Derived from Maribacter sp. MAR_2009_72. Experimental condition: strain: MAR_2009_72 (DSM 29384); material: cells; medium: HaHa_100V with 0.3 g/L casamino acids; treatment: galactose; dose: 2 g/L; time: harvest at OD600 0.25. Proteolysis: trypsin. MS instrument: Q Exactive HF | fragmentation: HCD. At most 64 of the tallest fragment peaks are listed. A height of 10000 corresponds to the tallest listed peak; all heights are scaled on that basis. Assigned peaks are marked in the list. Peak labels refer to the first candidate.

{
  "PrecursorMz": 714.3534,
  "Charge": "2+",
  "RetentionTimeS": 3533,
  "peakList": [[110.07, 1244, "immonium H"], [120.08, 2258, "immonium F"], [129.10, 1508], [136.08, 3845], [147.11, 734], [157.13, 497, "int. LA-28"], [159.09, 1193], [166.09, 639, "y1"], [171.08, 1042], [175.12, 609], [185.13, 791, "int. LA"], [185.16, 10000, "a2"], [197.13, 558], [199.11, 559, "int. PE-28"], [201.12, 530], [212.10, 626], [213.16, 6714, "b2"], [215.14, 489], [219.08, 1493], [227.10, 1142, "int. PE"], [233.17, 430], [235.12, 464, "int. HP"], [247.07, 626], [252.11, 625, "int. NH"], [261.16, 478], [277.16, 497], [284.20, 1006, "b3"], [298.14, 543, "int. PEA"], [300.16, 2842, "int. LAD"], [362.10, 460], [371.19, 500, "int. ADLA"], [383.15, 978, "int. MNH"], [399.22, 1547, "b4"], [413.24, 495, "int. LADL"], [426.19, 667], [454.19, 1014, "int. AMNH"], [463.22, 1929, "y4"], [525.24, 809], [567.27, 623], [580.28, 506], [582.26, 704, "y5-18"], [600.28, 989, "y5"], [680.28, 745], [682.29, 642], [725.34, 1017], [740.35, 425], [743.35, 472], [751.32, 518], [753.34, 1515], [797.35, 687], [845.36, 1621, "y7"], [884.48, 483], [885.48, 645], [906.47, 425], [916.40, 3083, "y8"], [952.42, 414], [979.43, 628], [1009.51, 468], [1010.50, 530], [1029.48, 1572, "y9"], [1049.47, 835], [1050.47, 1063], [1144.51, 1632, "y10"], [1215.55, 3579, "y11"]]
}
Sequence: VLADLAMNHPEAF 99%
Molecular formula: C64H98N16O19S | Theoretical neutral mass: 1426.6915 Da | Mass error: +0.5 ppm | From protein: Large ribosomal subunit protein bL20 (rplT, A0A223V0H8) | Protein positions: 94-106 | Observed mass: 1426.692 Da | Order not fixed by the main ion series: V1-L2, M7-N8, P10-A12